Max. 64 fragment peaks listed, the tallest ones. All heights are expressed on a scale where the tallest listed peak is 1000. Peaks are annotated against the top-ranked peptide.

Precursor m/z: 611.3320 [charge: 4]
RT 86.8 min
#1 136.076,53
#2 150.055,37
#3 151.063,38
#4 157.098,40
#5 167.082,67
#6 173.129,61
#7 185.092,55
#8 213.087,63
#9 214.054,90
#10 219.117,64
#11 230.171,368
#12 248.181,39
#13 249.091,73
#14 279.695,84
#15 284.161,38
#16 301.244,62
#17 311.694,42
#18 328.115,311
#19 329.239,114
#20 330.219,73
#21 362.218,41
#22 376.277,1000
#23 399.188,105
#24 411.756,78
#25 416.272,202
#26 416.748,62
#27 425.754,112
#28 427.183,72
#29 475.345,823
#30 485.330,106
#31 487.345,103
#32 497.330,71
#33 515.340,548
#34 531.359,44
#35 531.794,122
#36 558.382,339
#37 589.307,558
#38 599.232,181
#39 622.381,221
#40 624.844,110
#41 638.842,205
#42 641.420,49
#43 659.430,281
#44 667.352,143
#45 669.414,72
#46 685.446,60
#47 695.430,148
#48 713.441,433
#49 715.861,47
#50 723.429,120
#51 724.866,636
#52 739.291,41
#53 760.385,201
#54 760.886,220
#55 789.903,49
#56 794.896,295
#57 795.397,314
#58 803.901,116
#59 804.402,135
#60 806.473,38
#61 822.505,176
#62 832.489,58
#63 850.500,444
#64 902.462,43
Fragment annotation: 157.098 (VG internal), 185.092 (PD-CO internal), 213.087 (PD internal), 230.171 (intact tag), 249.091 (TM(ox) internal), 279.695 (y3-CH4SO++), 284.161 (SVP internal), 301.244 (a1), 311.694 (y3++), 328.115 (PDD internal), 329.239 (b1), 330.219 (y4-CH4SO++), 362.218 (y4++), 376.277 (y1), 416.272 (b2), 416.748 (b6-H2O++), 425.754 (b6++), 427.183 (PDDV internal), 475.345 (y2), 487.345 (a3), 497.330 (b3-H2O), 515.340 (b3), 531.794 (b8++), 558.382 (y3-CH4SO), 589.307 (b9++), 599.232 (PDDVGD internal), 622.381 (y3), 624.844 (y10-NH3++), 638.842 (b10++), 659.430 (y4-CH4SO), 667.352 (b11++), 685.446 (a5), 695.430 (b5-H2O), 713.441 (b5), 715.861 (b12-H2O++), 723.429 (y4), 724.866 (b12++), 760.385 (b13++), 760.886 (b13++ 13C), 794.896 (b14-H2O++), 795.397 (b14-H2O++ 13C), 803.901 (b14++), 804.402 (b14++ 13C), 822.505 (a6), 832.489 (b6-H2O), 850.500 (b6)
Possible peptides:
  (tmt)-VSVPTHPDDVGDASLTM(ox)VK(tmt) - 99%
Chemical formula: C100[13C]8H178N24[15N]2O35S | Calculated monoisotopic mass: 2441.2878 Da | Precursor mass error: +4.5 ppm | Share of listed intensity explained: 90% | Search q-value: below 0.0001 | Taxon: Mus musculus | Measured neutral mass: 2441.299 Da

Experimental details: The sample analysed here came from Mus musculus. The digestion used trypsin. Recorded on Orbitrap Fusion Lumos.